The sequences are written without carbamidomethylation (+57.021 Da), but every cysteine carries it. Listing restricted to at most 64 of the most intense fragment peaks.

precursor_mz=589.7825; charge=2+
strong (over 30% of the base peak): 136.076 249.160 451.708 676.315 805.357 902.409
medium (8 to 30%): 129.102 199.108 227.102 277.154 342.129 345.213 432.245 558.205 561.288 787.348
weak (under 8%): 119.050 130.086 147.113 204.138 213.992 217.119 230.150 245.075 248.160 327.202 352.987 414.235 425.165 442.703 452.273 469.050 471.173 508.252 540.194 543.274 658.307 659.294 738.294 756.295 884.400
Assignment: YLPEDESPTK [very strong, 99%]
Elemental formula: C52H79N11O20 | Calculated mass: 1177.5503 Da | Precursor error: +0.1 ppm | Bond coverage: 9 of 9 | Source protein: Armadillo repeat-containing protein 1 (ARMC1, Q9NVT9) | Residues: 240-249 | Observed mass: 1177.550 Da
Identified fragments:
- a2, 249.16
- y8^2+, 451.71
- Y immonium, 136.08
- y8, 902.41
- y6, 676.32
- y7, 805.36
- PT internal, 199.11
- y3, 345.21
- y4, 432.25
- PE internal, 227.10
- y5, 561.29
- b2, 277.15
- PED internal, 342.13
- y1-18, 129.10
- y7-18, 787.35
- PEDES internal, 558.21
- y1, 147.11
- y8-18^2+, 442.70
- y2, 248.16
- y8-18, 884.40
- y1-17, 130.09
- y6-18, 658.31
- PEDE internal, 471.17
- y5-18, 543.27
- y3-18, 327.20
- y4-18, 414.24
- y2-18, 230.15
- y9^2+, 508.25
- y6-17, 659.29
- ED internal, 245.08

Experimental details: The origin of the sample is Homo sapiens. How were the ions fragmented? By HCD.